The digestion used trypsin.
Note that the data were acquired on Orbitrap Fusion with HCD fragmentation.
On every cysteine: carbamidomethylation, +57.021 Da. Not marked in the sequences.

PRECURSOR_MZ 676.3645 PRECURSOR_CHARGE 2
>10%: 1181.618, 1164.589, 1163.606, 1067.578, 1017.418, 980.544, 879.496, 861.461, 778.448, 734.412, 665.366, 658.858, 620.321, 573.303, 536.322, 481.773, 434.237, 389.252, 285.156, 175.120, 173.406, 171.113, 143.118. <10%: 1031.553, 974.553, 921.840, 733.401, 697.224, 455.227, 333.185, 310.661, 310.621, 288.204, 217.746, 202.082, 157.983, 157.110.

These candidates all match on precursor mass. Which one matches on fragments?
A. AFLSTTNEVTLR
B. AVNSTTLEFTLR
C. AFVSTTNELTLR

The peptide is AVNSTTLEFTLR (B).

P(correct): 0.99
Fragment assignments: y1 = 175.120; y2 = 288.204; y3 = 389.252; y4 = 536.322; y5 = 665.366; y6 = 778.448; y7 = 879.496; y8 = 980.544; y9 = 1067.578; y10 = 1181.618; b2 = 171.113; b3 = 285.156; y1-H2O = 157.110; y8-H2O++ = 481.773; y10-H2O = 1163.606; y10-NH3 = 1164.589; b5-H2O = 455.227; a2 = 143.118; int(NS) = 202.082